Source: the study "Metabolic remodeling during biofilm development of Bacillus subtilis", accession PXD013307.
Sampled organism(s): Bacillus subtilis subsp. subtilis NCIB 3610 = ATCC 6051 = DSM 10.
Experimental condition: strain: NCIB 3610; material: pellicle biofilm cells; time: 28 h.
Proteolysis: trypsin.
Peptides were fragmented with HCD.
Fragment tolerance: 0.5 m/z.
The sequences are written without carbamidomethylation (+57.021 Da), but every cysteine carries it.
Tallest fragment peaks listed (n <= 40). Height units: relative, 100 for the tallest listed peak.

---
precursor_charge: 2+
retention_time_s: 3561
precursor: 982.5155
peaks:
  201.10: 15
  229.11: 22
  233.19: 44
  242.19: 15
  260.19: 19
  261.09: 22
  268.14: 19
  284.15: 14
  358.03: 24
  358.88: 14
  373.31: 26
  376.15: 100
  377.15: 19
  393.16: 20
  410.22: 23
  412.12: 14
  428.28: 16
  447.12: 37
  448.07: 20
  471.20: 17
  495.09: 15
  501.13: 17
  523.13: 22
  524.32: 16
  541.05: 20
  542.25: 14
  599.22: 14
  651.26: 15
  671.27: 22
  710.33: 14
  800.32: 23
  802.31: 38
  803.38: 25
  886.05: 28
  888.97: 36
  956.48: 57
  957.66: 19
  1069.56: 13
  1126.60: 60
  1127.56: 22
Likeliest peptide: EVFAVPGSLFDPYAGGPIK [probable, 90%]
Formula: C94H138N20O26; Precursor mass error: +3.7 ppm; Matched intensity: 32%; Bond coverage: 7 of 18; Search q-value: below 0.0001; Protein match: DNA processing protein DprA (dprA, P39813); Taxon: Bacillus subtilis; Measured neutral mass: 1963.016 Da
Ion assignments:
- a2+, 201.10
- b2+, 229.11
- y2-H2O+, 242.19
- y2+, 260.19
- b3+, 376.15
- b3+ iso1, 377.15
- b4+, 447.12
- y5+, 471.20
- y14++, 710.33
- y8+, 802.31
- y8+ iso1, 803.38